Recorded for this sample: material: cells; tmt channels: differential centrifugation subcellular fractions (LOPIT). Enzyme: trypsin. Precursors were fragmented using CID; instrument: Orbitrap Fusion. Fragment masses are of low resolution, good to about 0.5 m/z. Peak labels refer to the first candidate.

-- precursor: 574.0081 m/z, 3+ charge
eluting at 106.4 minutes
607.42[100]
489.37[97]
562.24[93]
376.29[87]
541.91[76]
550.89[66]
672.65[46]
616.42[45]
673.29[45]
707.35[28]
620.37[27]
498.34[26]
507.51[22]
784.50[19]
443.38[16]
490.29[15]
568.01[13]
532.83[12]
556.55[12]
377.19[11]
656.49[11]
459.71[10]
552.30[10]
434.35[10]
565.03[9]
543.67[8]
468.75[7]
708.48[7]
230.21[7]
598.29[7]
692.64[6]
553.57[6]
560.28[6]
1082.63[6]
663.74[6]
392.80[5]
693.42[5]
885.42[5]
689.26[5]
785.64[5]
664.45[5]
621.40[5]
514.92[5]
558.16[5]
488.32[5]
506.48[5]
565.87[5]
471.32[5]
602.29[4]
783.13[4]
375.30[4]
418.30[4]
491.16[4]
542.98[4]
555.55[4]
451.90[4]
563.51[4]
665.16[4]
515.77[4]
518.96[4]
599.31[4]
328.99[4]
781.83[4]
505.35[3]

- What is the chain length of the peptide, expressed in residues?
  It contains 11 residues.

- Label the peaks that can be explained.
  y1 at 376.29, y2 at 489.37, y3 at 620.37, y4 at 707.35, y5++ at 418.30, y6++ at 468.75, y7++ at 532.83, b4 at 656.49, b5 at 784.50, b5++ at 392.80, b6++ at 443.38, b7++ at 507.51, b8++ at 550.89, b9++ at 616.42, b10++ at 673.29, y2-H2O at 471.32, y6-H2O++ at 459.71, b6-H2O++ at 434.35, b7-H2O++ at 498.34, b8-H2O at 1082.63, b8-H2O++ at 541.91, b9-H2O++ at 607.42, prec-H2O+++ at 568.01, y1 isotope at 377.19, y2 isotope at 490.29, y3 isotope at 621.40, y4 isotope at 708.48, b5 isotope at 785.64

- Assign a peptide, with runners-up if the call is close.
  {"(+229.16)-ELALQTQSMLK(+229.16)": "99%"}

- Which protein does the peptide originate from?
  DEAD-box ATP-dependent RNA helicase 28 (PAPYR_582, A0ABQ8UTZ3), residues 297 to 307.

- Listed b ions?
  b4, b5, b6, b7, b8, b9 and b10.

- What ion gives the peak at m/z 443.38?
  The annotation at m/z 443.38 is b6++, which stands for the first 6 residues (ELALQT), charge 2+.

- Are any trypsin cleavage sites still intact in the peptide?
  No missed cleavages.